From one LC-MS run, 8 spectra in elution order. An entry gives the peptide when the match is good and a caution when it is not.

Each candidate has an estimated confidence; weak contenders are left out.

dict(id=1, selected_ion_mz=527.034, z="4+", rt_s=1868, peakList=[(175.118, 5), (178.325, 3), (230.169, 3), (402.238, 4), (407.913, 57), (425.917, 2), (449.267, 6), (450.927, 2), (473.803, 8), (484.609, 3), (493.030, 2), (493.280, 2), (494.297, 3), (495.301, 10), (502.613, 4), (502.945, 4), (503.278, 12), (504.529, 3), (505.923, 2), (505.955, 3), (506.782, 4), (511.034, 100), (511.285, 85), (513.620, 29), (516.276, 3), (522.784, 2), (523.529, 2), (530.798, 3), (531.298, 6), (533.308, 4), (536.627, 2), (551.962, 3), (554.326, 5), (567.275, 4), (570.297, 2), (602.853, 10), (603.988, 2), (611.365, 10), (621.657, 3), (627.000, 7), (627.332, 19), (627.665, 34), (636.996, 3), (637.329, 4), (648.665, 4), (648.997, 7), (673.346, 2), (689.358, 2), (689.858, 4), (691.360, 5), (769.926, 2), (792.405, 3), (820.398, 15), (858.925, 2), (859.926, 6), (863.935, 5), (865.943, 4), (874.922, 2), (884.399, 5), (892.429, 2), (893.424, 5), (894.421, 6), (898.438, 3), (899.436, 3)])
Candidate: [+304.2071]-M[+15.9949]DSPFLELWQSK[+304.2071] [60%]
Annotated peaks:
503.278: b2-CH4SO
511.034: p-CH4SO⁴⁺
511.285: p-CH4SO⁴⁺+i
522.784: p-NH3⁴⁺
567.275: b2
769.926: y10²⁺
898.438: b5
899.436: b5+i

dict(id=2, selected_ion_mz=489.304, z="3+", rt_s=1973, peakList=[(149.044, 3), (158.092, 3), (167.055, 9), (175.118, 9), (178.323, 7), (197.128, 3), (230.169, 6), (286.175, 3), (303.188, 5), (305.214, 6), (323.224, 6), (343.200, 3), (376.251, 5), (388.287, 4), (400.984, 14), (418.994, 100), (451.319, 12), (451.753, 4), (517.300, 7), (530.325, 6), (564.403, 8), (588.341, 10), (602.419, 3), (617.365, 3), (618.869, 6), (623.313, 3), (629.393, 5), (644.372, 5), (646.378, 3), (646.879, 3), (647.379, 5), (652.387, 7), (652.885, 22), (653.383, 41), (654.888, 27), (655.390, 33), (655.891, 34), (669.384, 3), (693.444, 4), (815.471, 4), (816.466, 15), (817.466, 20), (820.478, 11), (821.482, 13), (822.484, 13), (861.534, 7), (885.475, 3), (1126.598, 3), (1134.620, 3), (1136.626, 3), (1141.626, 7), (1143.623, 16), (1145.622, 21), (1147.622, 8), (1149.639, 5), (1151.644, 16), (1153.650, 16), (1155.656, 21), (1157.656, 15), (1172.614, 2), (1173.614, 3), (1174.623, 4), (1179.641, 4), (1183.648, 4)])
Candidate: [+304.2071]-SGRPAELK[+304.2071] [90%]
PTMs: a TMTpro tag on the N-terminus and a TMTpro tag on K8; Calculated mass: 1464.8910 Da; Cleavages seen: 4 of 7
Annotated peaks:
303.188: b3²⁺
305.214: whole tag
343.200: b4-NH3²⁺
451.319: y1
451.753: b6²⁺
564.403: y2
588.341: b3-NH3
693.444: y3
861.534: y5
885.475: b6-NH3

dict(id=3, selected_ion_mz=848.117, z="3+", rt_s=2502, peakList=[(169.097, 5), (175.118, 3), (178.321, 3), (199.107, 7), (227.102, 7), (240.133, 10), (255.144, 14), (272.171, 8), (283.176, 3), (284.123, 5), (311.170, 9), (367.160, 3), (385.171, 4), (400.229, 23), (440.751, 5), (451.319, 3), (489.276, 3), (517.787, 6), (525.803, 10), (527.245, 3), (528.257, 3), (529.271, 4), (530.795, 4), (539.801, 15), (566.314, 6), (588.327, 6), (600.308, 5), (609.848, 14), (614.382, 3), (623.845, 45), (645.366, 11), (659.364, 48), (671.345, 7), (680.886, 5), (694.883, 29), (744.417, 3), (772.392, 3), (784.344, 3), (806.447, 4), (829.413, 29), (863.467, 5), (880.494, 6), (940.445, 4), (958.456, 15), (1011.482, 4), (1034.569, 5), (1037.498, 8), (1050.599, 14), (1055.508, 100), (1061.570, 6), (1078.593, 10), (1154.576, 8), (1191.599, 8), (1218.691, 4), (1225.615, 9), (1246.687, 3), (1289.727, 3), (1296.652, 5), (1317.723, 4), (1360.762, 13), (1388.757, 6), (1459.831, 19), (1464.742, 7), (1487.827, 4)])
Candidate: [+304.2071]-RFSQGPTPAAAVPEGTAAEGAPR [99%]
PTMs: a TMTpro tag on the N-terminus; Calculated mass: 2541.3260 Da; Cleavages seen: 17 of 22
Annotated peaks:
169.097: internal PA
175.118: y1
199.107: internal PT
227.102: internal PE
240.133: internal PAA
255.144: y2-NH3
272.171: y2
284.123: internal PEG
311.170: internal PAAA
385.171: internal PEGT
400.229: y4
440.751: b5²⁺
489.276: b6²⁺
527.245: internal PEGTAA
528.257: y11²⁺
529.271: y5
530.795: b7-H2O²⁺
539.801: b7²⁺
588.327: b8²⁺
600.308: y6
623.845: b9²⁺
659.364: b10²⁺
671.345: y7
694.883: b11²⁺
744.417: b12²⁺
772.392: y8
806.447: b4-NH3
829.413: y9
863.467: b5-NH3
880.494: b5
940.445: y10-H2O
958.456: y10
1037.498: y11-H2O
1050.599: a7
1055.508: y11
1061.570: b7-NH3
1078.593: b7
1154.576: y12
1218.691: a9
1225.615: y13
1246.687: b9
1289.727: a10
1296.652: y14
1317.723: b10
1360.762: a11
1388.757: b11
1459.831: a12
1464.742: y16
1487.827: b12

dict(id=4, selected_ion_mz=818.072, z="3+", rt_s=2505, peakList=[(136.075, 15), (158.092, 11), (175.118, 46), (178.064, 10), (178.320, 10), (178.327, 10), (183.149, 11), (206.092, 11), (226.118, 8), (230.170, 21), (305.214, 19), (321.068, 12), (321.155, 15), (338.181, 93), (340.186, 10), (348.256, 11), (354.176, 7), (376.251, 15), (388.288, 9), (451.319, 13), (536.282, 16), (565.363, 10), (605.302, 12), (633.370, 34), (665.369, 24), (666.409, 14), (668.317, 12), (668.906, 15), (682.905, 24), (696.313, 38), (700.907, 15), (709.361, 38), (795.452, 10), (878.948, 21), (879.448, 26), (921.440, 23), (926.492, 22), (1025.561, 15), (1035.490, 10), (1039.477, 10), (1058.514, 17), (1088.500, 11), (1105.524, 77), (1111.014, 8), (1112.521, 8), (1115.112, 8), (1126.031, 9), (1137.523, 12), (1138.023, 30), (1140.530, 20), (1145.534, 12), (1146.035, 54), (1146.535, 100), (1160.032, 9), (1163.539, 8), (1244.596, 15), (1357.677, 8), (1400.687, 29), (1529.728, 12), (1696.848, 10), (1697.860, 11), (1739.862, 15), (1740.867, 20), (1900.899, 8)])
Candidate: [+304.2071]-AC[+57.0215]C[+57.0215]PLEGVRPSPQQTEYR [99%]
PTMs: a TMTpro tag on the N-terminus, carbamidomethylation on C2 and carbamidomethylation on C3; Calculated mass: 2451.1960 Da; Cleavages seen: 9 of 17
Annotated peaks:
136.075: Imm-Y
158.092: y1-NH3
175.118: y1
226.118: internal PQ
305.214: whole tag
321.068: internal C[+57.0215]C[+57.0215]
321.155: y2-NH3
338.181: y2
340.186: internal PLE
348.256: a1
354.176: internal PQQ
376.251: b1
536.282: b2
668.317: a3
696.313: b3
709.361: y12²⁺
878.948: b13²⁺
879.448: b13²⁺+i
921.440: y7
1035.490: b6
1088.500: y9-NH3
1105.524: y9
1244.596: y10-NH3
1400.687: y12-NH3
1529.728: y13-NH3
1739.862: b13-NH3
1740.867: b13-NH3+i

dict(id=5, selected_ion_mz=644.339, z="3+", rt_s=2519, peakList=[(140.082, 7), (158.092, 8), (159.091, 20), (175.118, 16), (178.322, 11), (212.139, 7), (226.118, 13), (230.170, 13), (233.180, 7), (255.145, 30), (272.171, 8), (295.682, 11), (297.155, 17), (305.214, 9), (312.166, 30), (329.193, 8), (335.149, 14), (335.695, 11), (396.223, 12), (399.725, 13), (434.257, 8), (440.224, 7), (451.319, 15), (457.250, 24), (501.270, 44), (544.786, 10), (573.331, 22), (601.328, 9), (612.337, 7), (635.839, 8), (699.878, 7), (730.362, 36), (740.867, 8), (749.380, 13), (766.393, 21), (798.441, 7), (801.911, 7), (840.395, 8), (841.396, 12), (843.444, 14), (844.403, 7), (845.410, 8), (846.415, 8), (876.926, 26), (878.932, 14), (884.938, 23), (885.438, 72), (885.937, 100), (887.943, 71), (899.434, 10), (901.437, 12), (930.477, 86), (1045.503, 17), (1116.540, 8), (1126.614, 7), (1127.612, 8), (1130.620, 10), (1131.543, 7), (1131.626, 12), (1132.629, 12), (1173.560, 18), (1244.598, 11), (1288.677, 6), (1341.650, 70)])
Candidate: [+304.2071]-ERPAGADSLSWGAGPR [99%]
PTMs: a TMTpro tag on the N-terminus; Calculated mass: 1929.9982 Da; Cleavages seen: 15 of 15
Annotated peaks:
158.092: y1-NH3
159.091: Imm-W
175.118: y1
226.118: internal PAG
255.145: y2-NH3
272.171: y2
295.682: b2²⁺
297.155: internal PAGA
305.214: whole tag
312.166: y3-NH3
329.193: y3
335.695: b3-NH3²⁺
399.725: b5-NH3²⁺
434.257: b1
440.224: y5-NH3
457.250: y5
501.270: b7²⁺
544.786: b8²⁺
573.331: b2-NH3
601.328: b9²⁺
635.839: b10-H2O²⁺
730.362: y7
740.867: y15-NH3²⁺
749.380: y15²⁺
766.393: b12²⁺
798.441: b5-NH3
801.911: b13²⁺
843.444: y8
930.477: y9
1045.503: y10
1116.540: y11
1173.560: y12
1244.598: y13
1288.677: b10
1341.650: y14

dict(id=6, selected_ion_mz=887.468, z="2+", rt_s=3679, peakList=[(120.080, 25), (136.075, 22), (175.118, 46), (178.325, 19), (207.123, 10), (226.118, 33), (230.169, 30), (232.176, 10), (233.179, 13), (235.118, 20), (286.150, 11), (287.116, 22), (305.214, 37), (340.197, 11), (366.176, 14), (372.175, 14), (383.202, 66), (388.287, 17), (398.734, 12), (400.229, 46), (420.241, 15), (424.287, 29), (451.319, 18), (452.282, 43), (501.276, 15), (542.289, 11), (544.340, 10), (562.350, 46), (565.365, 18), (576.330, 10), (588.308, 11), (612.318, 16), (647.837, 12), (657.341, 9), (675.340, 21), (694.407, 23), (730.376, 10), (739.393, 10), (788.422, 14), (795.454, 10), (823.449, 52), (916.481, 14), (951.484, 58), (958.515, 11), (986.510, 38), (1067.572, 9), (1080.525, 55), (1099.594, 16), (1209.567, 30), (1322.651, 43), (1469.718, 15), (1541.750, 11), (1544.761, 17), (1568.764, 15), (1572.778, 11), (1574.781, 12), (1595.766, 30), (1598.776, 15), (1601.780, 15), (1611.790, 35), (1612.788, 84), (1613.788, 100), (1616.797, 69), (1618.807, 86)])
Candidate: [+304.2071]-FLEEYLSSTPQR [99%]
PTMs: a TMTpro tag on the N-terminus; Calculated mass: 1772.9270 Da; Cleavages seen: 10 of 11
Annotated peaks:
120.080: Imm-F
136.075: Imm-Y
175.118: y1
226.118: internal PQ
286.150: y2-NH3
305.214: whole tag
372.175: internal LEE
383.202: y3-NH3
400.229: y3
424.287: a1
452.282: b1
501.276: y4
565.365: b2
588.308: y5
675.340: y6
694.407: b3
788.422: y7
795.454: a4
823.449: b4
951.484: y8
958.515: a5
986.510: b5
1080.525: y9
1099.594: b6
1209.567: y10
1322.651: y11

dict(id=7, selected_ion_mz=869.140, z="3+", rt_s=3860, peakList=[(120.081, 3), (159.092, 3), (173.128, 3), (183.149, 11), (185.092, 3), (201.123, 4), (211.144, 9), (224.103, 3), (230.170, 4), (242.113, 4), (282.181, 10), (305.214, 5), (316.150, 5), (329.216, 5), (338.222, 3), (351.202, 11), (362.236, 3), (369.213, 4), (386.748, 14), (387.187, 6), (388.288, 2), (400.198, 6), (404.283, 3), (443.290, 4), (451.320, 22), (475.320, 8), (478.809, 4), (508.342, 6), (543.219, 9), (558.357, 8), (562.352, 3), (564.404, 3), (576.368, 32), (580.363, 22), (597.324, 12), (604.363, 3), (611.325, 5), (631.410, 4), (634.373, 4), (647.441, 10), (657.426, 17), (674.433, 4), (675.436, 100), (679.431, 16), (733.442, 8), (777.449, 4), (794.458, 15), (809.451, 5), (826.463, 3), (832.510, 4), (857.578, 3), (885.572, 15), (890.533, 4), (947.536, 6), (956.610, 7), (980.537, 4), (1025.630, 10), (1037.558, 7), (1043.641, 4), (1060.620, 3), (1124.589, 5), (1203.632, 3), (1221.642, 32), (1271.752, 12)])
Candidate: [+304.2071]-SELVVDSQMQSIFTDIGK[+304.2071] [90%]
PTMs: a TMTpro tag on the N-terminus and a TMTpro tag on K18; Calculated mass: 2604.3966 Da; Cleavages seen: 6 of 17
Annotated peaks:
120.081: Imm-F
305.214: whole tag
451.320: y1
508.342: y2
634.373: b3
733.442: b4
832.510: b5
947.536: b6
Looks chimeric with: [+304.2071]-GLTVPIASIDIPSGWDVEK[+304.2071], charge 3, m/z 869.16; its peaks: b2 475.320, b3 576.368, y2 580.363, b4 675.436, y3 679.431, y4 794.458, b6 885.572, b7 956.610, y5 980.537, y6 1037.558, b8 1043.641, y7 1124.589, y8 1221.642, b10 1271.752

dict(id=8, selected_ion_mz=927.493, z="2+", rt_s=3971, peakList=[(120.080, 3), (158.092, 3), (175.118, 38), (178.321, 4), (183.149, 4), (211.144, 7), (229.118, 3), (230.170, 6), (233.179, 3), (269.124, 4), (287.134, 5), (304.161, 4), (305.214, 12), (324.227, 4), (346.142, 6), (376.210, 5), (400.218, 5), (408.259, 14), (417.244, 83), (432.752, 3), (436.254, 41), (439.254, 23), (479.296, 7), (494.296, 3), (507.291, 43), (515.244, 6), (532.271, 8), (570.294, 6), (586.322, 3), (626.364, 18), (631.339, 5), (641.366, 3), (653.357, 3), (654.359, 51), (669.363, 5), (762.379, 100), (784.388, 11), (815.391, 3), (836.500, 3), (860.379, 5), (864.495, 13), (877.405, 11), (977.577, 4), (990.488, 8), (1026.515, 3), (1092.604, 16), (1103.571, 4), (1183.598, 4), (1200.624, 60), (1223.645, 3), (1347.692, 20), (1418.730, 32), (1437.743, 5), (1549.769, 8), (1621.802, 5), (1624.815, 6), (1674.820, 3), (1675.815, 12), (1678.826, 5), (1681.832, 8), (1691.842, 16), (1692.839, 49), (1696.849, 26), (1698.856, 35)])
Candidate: [+304.2071]-MAFPLLDMVDLER [99%]
PTMs: a TMTpro tag on the N-terminus; Calculated mass: 1852.9752 Da; Cleavages seen: 12 of 12
Annotated peaks:
120.080: Imm-F
158.092: y1-NH3
175.118: y1
183.149: internal PL-CO
211.144: internal PL
229.118: internal LD
287.134: y2-NH3
304.161: y2
305.214: whole tag
324.227: internal PLL
346.142: internal DMV
400.218: y3-NH3
408.259: a1
417.244: y3
436.254: b1
439.254: internal PLLD
479.296: a2
507.291: b2
515.244: y4-NH3
532.271: y4
570.294: internal PLLDM
626.364: a3
631.339: y5
654.359: b3
669.363: internal PLLDMV
762.379: y6
836.500: a5
860.379: y7-NH3
864.495: b5
877.405: y7
977.577: b6
990.488: y8
1092.604: b7
1103.571: y9
1183.598: y10-NH3
1200.624: y10
1223.645: b8
1347.692: y11
1418.730: y12
1437.743: b10

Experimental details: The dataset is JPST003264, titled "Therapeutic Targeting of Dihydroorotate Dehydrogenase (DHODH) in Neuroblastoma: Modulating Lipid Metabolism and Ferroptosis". The sample material stems from Homo sapiens. The study tests whether the multi-kinase inhibitor Regorafenib acts through DHODH inhibition in neuroblastoma. Proteomes of SK-N-BE(2)C cells treated with Regorafenib or DMSO were compared with DHODH shRNA knockdown and LacZ control cells, three biological replicates each. All samples were multiplexed in one TMTpro 18-plex set and fractionated. Cells lysed in SDC/SLS phase-transfer buffer, reduced, alkylated, Lys-C/trypsin digested, TMTpro 18-plex labelled, pooled, high-pH reversed-phase fractionated into 8 fractions; nano-LC C18 50 min gradient, Orbitrap Fusion Lumos DDA HCD MS2. Experimental condition: strain: SK-N-BE(2)C; material: cells; medium: DMEM with 10% fetal bovine serum; mixed conditions: Regorafenib vs DMSO vehicle, DHODH shRNA knockdown vs LacZ control; fraction: fraction 7. The proteins had been digested by trypsin. Recorded with HCD fragmentation (instrument: Orbitrap Fusion Lumos).